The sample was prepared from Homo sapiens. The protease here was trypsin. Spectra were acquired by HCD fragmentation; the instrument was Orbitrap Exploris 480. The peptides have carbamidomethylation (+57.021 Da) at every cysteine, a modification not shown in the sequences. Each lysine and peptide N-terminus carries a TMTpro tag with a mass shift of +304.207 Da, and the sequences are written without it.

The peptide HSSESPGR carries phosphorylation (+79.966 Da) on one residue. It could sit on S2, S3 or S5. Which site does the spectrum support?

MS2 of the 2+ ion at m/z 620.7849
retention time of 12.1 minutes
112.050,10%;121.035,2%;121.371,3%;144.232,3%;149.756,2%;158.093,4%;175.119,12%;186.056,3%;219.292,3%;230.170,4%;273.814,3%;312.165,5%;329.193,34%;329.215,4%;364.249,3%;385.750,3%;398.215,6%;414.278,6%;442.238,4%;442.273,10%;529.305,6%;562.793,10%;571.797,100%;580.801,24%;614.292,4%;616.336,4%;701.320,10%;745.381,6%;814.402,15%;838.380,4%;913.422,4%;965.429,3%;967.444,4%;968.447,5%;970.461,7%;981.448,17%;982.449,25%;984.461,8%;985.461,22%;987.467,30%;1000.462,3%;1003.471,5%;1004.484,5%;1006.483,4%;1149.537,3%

A modification at S5 accounts for b3 at 616.336 and b4 at 745.381, whereas one at S3 does not. It is S5, and not S2, that fits b2 at 529.305, b3 at 616.336 and b4 at 745.381. S5 carries the modification: HSSES(ph)PGR.

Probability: 99%
Annotated peaks: 158.093 -> y1-NH3 | 175.119 -> y1 | 312.165 -> y3-NH3 | 329.193 -> y3 | 398.215 -> y4-H3PO4 | 414.278 -> a1 | 442.273 -> b1 | 529.305 -> b2 | 571.797 -> prec-H3PO4²⁺ | 614.292 -> y6-H3PO4 | 616.336 -> b3 | 701.320 -> y7-H3PO4 | 745.381 -> b4 | 814.402 -> b5-H3PO4